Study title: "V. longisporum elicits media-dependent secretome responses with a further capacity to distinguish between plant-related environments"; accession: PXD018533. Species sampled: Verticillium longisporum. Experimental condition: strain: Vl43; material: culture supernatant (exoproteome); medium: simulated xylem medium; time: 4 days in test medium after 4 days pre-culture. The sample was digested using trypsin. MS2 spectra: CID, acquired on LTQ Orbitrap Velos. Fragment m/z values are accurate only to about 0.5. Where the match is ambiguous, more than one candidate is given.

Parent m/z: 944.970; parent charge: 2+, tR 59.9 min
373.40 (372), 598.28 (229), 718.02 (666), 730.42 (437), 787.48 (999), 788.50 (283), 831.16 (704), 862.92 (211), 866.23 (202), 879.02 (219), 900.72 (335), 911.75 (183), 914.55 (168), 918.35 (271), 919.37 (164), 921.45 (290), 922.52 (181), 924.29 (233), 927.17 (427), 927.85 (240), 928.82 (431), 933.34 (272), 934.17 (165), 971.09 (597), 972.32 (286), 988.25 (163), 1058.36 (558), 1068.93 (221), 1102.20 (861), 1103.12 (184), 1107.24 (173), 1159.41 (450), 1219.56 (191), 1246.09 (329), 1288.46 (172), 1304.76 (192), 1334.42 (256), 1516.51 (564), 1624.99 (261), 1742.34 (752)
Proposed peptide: (fo)-DVC(cam)EDAISALGSGNVLIK (confidence 90%)
Calculated monoisotopic mass: 1887.9248 Da
Explained intensity: 54%
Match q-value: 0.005
Observed mass: 1887.925 Da
Order taken from the database: D1-A6, S12-V15, L16-K18
Peak labels: 373.40 is y3, 718.02 is b6, 730.42 is y7, 787.48 is y8, 788.50 is y8 13C, 831.16 is b7, 900.72 is y9, 918.35 is b8, 919.37 is b8 13C, 971.09 is b9-H2O or y10, 1058.36 is y11, 1102.20 is b10, 1103.12 is b10 13C, 1159.41 is b11, 1516.51 is b15